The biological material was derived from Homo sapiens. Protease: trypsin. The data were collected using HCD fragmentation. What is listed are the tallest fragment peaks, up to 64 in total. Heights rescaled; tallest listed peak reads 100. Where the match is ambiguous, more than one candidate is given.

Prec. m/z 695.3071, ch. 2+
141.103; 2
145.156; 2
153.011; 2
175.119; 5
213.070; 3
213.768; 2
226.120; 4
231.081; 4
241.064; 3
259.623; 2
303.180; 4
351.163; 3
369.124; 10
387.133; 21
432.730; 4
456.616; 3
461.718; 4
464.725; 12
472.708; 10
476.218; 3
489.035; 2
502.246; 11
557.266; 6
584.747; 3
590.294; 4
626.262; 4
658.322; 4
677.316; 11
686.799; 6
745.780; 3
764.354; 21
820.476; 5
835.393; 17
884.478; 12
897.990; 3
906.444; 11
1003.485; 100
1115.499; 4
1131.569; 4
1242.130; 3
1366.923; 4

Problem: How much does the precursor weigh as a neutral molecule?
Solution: 1388.600 Da, where the mass equals 2 times (m/z − 1.00728).

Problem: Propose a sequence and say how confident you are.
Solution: C[Carbamidomethyl]PQ[Deamidated]PAASSASEQR
Est. probability: 0.99

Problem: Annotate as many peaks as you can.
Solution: y1+ = 175.119, y2+ = 303.180, b3-H2O+ = 369.124, b3+ = 387.133, y10++ = 502.246, y5+ = 590.294, b6+ = 626.262, y6+ = 677.316, precursor-NH3++ = 686.799, y7+ = 764.354, y8+ = 835.393, y10+ = 1003.485, y11-NH3+ = 1115.499

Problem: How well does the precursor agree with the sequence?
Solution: From the calculated m/z, 695.3068, an error of +0.4 ppm follows.

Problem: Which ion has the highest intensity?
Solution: m/z 1003.485 is due to y10+, that is, the last 10 residues (PAASSASEQR), charge 1+.

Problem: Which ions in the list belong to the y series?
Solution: y1, y2, y5, y6, y7, y8 and y10.